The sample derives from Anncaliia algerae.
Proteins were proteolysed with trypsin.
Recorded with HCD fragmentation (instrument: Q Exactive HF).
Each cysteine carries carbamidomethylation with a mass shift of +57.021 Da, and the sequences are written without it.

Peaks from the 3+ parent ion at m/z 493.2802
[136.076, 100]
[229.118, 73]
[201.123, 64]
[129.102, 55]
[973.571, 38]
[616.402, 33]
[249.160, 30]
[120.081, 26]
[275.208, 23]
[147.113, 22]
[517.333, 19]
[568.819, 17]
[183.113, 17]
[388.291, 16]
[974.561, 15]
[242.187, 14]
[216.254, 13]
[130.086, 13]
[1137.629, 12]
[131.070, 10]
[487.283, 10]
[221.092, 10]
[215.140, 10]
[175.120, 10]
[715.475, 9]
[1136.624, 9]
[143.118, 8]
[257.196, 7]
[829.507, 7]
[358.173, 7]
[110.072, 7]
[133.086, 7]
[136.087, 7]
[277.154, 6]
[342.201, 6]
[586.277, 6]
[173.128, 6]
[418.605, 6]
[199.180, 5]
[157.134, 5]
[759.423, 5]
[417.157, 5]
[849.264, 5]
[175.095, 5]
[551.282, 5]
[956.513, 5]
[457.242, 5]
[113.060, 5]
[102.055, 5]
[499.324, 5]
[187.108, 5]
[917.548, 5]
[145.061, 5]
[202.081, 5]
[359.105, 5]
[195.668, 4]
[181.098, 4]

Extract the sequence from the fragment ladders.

For the precursor at m/z 493.2802 in charge state 3+, the neutral mass is 1476.819 Da.

y series read C-terminus first; origin at water plus a proton (19.018):
y1 147.113: +128.095 = K
y2 275.208: +128.095 = K
y3 388.291: +113.083 = L/I
y4 517.333: +129.042 = E
y5 616.402: +99.069 = V
y6 715.475: +99.073 = V
y7 829.507: +114.032 = N
y9 973.571: +144.064 = a gap consistent with G + S
y10 1136.624: +163.053 = Y
Whole peptide (MH+) minus the last y ion: 341.20 = a gap (residues unknown)

The b series is read from the N-terminus and starts from a proton (1.007):
b2 229.118: +228.111 = a gap consistent with D + L/I, or E + V, or M + P
b3 342.201: +113.083 = L/I

So far the sequence reads <228.111>LY<144.064>NVVELKK, with masses in place of the unread parts. L is written for L/I.

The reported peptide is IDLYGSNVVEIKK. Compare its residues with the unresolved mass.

- ID: calculated 228.111, observed 228.111
- GS: calculated 144.053, observed 144.064
The peptide's calculated mass is 1476.819 Da.

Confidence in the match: very high
What each peak is:
  147.113 y1+
  275.208 y2+
  388.291 y3+
  517.333 y4+
  616.402 y5+
  715.475 y6+
  829.507 y7+
  973.571 y9+
  487.283 y9++
  1136.624 y10+
  568.819 y10++
  229.118 b2+
  342.201 b3+
  129.102 y1-H2O+
  130.086 y1-NH3+
  257.196 y2-H2O+
  499.324 y4-H2O+
  201.123 a2+
  145.061 GS internal
  202.081 SN internal
  221.092 YG internal
  242.187 IK internal
  249.160 LY-CO internal
  277.154 LY internal
  358.173 GSNV internal
  102.055 immonium E
  136.076 immonium Y
  1137.629 y10+ isotope